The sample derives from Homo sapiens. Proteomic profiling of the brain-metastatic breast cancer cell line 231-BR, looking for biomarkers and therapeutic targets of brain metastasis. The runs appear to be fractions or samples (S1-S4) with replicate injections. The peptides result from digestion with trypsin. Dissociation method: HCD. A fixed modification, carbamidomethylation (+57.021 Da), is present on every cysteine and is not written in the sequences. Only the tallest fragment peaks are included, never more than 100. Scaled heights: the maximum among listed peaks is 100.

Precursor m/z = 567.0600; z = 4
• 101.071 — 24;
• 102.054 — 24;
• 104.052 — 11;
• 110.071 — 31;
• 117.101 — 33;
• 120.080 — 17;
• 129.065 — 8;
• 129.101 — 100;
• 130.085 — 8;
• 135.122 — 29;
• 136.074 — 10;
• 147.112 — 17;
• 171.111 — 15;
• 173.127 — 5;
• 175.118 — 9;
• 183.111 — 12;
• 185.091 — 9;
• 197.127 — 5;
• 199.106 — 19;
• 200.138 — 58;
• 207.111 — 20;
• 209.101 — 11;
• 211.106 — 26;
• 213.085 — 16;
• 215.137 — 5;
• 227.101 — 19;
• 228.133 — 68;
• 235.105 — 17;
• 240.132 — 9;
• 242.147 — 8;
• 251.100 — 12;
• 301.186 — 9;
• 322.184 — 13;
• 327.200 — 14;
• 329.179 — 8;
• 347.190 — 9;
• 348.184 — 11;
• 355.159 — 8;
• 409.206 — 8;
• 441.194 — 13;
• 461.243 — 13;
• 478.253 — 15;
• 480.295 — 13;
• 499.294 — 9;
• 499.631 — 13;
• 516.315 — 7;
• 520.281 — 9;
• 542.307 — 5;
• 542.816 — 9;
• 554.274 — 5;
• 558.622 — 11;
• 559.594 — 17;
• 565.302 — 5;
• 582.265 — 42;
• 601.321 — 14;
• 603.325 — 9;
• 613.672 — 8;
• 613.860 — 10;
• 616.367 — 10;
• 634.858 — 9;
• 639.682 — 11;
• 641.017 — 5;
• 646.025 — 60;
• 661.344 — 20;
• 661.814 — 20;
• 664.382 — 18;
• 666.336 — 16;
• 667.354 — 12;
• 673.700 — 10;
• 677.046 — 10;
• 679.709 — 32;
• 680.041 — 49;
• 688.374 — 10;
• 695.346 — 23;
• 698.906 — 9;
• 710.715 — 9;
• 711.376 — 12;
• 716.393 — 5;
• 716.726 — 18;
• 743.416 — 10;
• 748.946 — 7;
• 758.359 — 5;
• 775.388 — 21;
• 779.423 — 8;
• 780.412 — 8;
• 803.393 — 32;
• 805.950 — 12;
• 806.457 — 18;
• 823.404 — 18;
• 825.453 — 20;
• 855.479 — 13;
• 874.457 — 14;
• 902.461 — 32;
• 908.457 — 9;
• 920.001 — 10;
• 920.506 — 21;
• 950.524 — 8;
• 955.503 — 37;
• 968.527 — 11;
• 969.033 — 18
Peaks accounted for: imm. Q (101.07), imm. E (102.05), y1-H2O (129.10), y1-NH3 (130.09), y1 (147.11), a2 (200.14), b2-NH3 (211.11), b2 (228.13), y3 (301.19), b3 (329.18), b4-NH3 (409.21), int(PEVD) (441.19), y9²⁺ (478.25), y14³⁺ (499.29), y14³⁺ 13C (499.63), y10²⁺ (542.31), int(PDIDI) (554.27), y17³⁺ (613.67), y12²⁺ (634.86), y18³⁺ (646.03), y19³⁺ (679.71), y19³⁺ 13C (680.04), y13²⁺ (698.91), y7 (743.42), y15²⁺ (805.95), y15²⁺ 13C (806.46), y16²⁺ (855.48), y17²⁺ (920.00), y17²⁺ 13C (920.51), y9 (955.50), y18²⁺ (968.53), y18²⁺ 13C (969.03)
Match: VQTPEVDVKGKKPDIDITGPK isolated at M+1 90%
Elemental formula: C100H170N26O33
Calculated mass: 2263.2424 Da
From protein: Neuroblast differentiation-associated protein AHNAK (AHNAK, Q09666)
Position in protein: 3364-3384
Neutral mass: 2264.211 Da (M+1 peak)
Residues the ladder does not order: V1-Q2, G10-K11, P13-D14, I15-T18, G19-P20